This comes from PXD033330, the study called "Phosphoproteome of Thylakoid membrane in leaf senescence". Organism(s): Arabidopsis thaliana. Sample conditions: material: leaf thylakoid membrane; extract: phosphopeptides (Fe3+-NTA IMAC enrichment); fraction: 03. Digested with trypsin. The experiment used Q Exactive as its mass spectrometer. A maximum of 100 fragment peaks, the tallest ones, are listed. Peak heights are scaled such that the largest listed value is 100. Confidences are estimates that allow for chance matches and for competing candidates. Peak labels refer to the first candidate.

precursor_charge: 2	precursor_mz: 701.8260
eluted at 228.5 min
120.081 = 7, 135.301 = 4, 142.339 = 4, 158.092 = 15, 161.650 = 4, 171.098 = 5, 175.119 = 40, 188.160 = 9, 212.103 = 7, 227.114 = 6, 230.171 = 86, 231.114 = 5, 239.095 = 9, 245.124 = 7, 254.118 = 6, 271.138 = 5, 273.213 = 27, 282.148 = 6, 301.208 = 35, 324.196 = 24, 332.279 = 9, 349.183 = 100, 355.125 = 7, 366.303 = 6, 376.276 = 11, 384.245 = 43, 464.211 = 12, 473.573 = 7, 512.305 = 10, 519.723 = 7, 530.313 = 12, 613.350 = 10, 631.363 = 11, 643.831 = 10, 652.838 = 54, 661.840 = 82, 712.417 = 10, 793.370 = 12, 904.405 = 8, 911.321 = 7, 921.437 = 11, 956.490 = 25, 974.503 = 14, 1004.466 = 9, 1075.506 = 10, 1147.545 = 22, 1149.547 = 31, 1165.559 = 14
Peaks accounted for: 175.119: y1 +R; 349.183: y3 +SS; 464.211: y4 +D; 793.370: y7 +TVE; 921.437: y8 +Q; 301.208: b1 +(+229.16)-A; 158.092: y1-NH3; 245.124: y2-NH3; 904.405: y8-NH3; 1004.466: y9-H3PO4; 384.245: b2-H3PO4; 512.305: b3-H3PO4; 613.350: b4-H3PO4; 712.417: b5-H3PO4; 956.490: b7-H3PO4; 273.213: a1; 652.838: prec-H3PO4++; 230.171: intact tag
Plausible peptides: {"(+229.16)-AT(+79.97)QTVEDSSR": 0.99}
Formula: C50[13C]4H93N15[15N]O25P; Theoretical neutral mass: 1401.6340 Da; Mass error: +2.5 ppm; Explained intensity: 59%; Bond coverage: 6 of 9; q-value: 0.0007; Order taken from the database: T4-E6